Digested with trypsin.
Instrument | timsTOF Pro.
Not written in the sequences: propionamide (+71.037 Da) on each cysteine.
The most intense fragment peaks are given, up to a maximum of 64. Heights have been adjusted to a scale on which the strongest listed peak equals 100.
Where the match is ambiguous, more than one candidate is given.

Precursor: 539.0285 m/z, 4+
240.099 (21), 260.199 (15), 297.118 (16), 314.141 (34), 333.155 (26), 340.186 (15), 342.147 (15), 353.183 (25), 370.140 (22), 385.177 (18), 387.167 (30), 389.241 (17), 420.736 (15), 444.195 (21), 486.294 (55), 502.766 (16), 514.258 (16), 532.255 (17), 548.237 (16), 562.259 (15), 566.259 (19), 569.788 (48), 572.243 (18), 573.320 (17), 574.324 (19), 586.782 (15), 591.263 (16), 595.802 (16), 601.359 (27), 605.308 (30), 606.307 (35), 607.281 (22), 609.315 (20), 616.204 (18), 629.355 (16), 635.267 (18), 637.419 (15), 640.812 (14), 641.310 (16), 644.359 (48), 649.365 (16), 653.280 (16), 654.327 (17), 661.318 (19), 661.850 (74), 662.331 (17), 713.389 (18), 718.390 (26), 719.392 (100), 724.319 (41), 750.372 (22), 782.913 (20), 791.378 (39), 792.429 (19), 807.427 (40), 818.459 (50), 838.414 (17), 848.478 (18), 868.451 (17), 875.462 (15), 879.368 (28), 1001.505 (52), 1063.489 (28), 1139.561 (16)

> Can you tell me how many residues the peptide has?
The peptide is 19 residues long.

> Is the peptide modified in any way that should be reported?
Modifications to report: none.

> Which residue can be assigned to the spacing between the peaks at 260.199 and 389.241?
Between the peaks lies a gap of 129.042, matching glutamate (E), for which the residue mass is 129.043.

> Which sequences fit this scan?
EQFGQQLLAHGHYASPEIK (confidence 0.99)

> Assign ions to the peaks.
661.850 y12^2, 486.294 y4, 1001.505 y9, 644.359 y6, 569.788 y10^2, 807.427 y7, 387.167 b3-H2O, 605.308 b11^2, 718.390 y13^2, 333.155 int QFG, 240.099 b2-H2O, 444.195 b4-H2O, 572.243 b5-H2O, 389.241 y3, 573.320 y5, 340.186 int PEI, 260.199 y2